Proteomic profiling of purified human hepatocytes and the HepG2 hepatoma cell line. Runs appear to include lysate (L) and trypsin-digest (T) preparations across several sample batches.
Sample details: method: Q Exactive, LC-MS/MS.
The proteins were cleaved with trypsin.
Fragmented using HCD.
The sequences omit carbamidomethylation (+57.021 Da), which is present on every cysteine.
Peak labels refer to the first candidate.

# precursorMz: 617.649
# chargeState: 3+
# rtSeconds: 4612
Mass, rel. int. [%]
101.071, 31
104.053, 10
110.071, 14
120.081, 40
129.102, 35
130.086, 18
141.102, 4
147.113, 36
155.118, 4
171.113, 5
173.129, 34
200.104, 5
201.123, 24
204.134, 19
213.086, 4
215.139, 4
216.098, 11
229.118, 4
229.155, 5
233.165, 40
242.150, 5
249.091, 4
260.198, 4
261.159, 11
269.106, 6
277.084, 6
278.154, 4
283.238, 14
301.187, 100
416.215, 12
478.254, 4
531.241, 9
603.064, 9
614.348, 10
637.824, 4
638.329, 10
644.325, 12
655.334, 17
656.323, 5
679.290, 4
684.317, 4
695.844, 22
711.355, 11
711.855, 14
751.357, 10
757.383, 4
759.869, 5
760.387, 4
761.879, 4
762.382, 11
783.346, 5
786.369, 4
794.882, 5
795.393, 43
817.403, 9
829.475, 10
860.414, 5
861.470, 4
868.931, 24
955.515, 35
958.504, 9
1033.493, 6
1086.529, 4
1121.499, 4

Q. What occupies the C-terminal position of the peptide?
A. Lysine (K)

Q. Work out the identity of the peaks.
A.
mz,ion
147.113,y1
204.134,y2
301.187,y3
416.215,y4
531.241,y5
644.325,y6
955.515,y9
478.254,y9++
711.355,y13++
761.879,y14++
201.123,b2
129.102,y1-H2O
130.086,y1-NH3
817.403,y15-NH3++
860.414,y16-H2O++
173.129,a2
213.086,int DP
215.139,int TI
216.098,int SQ
229.118,int LD
269.106,int HM
655.334,int PTILDD
101.071,imm. Q
104.053,imm. M
110.071,imm. H
711.855,y13++ iso1

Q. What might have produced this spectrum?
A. LSQTPTHMPTILDDPGK (firm)

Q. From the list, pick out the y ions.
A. y1, y2, y3, y4, y5, y6, y9, y13 and y14.

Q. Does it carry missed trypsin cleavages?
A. There are none.

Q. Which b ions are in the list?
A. b2.